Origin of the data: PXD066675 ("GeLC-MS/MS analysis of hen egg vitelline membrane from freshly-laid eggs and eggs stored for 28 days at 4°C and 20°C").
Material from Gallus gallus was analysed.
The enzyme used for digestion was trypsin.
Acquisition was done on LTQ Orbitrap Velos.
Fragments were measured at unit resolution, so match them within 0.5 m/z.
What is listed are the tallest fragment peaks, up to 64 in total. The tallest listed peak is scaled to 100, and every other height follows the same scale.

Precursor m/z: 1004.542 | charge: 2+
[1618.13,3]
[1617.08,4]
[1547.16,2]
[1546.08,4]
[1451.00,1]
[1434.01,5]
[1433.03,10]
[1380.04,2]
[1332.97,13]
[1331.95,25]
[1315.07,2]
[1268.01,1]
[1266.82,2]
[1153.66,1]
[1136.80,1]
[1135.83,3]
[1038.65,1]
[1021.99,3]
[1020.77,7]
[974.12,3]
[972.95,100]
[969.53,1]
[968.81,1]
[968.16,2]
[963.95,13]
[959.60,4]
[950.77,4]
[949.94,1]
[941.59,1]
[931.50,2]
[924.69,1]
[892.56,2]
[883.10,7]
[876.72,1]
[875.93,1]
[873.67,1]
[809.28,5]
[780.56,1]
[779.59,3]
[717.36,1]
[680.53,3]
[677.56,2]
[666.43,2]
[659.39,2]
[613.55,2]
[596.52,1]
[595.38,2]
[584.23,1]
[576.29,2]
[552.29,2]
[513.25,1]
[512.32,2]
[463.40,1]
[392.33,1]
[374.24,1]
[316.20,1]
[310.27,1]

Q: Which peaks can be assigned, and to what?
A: 666.43 -> y11(2+); 680.53 -> y5; 779.59 -> y6; 780.56 -> y6 isotope; 809.28 -> y14(2+); 1020.77 -> y8; 1135.83 -> y9; 1136.80 -> y9 isotope; 1331.95 -> y11; 1332.97 -> y11 isotope; 1433.03 -> y12; 1434.01 -> y12 isotope; 1546.08 -> y13; 1547.16 -> y13 isotope; 1617.08 -> y14; 1618.13 -> y14 isotope

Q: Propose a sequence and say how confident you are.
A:
- M[+15.9949]PFALTPVDKLVQFMVR (confident)

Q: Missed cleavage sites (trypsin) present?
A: 1 (after K10).

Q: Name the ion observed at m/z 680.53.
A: m/z 680.53 = y5; the last 5 residues (QFMVR), charge 1+.